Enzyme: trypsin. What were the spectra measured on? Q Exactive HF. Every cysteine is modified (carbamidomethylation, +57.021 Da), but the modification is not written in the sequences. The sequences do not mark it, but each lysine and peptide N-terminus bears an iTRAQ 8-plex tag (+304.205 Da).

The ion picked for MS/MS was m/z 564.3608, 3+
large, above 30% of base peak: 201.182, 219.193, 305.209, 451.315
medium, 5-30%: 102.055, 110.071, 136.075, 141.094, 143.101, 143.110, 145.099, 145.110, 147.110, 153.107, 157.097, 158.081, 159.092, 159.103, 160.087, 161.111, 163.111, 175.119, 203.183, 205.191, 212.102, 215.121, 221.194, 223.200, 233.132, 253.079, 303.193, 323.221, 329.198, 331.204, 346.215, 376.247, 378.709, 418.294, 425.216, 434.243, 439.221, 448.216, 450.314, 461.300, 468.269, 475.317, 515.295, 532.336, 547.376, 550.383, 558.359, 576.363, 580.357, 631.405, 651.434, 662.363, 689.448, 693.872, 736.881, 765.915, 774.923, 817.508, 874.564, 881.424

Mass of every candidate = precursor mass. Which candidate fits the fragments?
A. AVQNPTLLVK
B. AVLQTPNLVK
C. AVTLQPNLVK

Option C, AVTLQPNLVK. b and y ions with a match: 4 for A, 6 for B and 9 for C.

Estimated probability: 0.99
Peaks accounted for:
451.315 y1
550.383 y2
874.564 y5
558.359 y7 2+
376.247 b1
475.317 b2
576.363 b3
689.448 b4
817.508 b5
305.209 cleaved tag